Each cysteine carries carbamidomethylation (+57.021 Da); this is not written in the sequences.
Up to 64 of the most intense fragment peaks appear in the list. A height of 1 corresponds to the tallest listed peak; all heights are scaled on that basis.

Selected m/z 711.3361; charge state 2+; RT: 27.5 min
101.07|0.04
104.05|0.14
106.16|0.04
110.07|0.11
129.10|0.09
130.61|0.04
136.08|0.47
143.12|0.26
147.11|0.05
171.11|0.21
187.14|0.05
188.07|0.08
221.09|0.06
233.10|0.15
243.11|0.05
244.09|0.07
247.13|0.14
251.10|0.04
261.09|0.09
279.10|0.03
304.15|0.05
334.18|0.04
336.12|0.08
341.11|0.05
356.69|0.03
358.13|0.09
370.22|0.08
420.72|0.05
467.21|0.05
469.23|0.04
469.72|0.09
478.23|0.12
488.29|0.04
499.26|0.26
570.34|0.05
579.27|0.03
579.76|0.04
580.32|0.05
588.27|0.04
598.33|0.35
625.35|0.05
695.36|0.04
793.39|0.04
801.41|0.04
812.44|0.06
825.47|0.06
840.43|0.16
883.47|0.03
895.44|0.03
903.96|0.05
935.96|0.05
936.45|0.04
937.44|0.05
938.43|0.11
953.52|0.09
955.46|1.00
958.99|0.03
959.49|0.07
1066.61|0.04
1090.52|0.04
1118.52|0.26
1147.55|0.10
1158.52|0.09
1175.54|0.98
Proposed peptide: RAAAEVNQDYGLD (0.99)
Precursor error: -0.4 ppm
Intensity explained: 78%
Bonds covered: 8 of 12
From protein: Fumarate hydratase, mitochondrial (FH, P07954)
Residues the ladder does not order: R1-A4, L12-D13
Fragment assignments:
mz,ion
101.07,Imm-Q
136.08,Imm-Y
143.12,int GL-CO
171.11,int GL
221.09,int YG
243.11,int NQ
244.09,int QD
247.13,y2
251.10,int DY-CO
279.10,int DY
304.15,y3
334.18,int YGL
336.12,int DYG
356.69,b7++
358.13,int NQD
370.22,b4
420.72,b8++
467.21,y4
469.23,b9-H2O++
469.72,b9-NH3++
478.23,b9++
499.26,b5
570.34,a6
579.27,b11-H2O++
579.76,b11-NH3++
580.32,b6-H2O
588.27,b11++
598.33,b6
812.44,a8
840.43,b8
937.44,b9-H2O
938.43,b9-NH3
955.46,b9
1090.52,a10
1118.52,b10
1147.55,a11
1158.52,b11-NH3
1175.54,b11

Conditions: Source species: Homo sapiens. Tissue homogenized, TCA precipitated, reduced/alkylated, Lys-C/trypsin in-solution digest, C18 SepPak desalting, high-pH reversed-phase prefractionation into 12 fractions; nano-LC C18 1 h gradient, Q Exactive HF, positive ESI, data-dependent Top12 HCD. The sample: material: right atrium biopsy; clinical group: mitral valve regurgitation; fraction: 4. Digested with trypsin. Ions fragmented via HCD.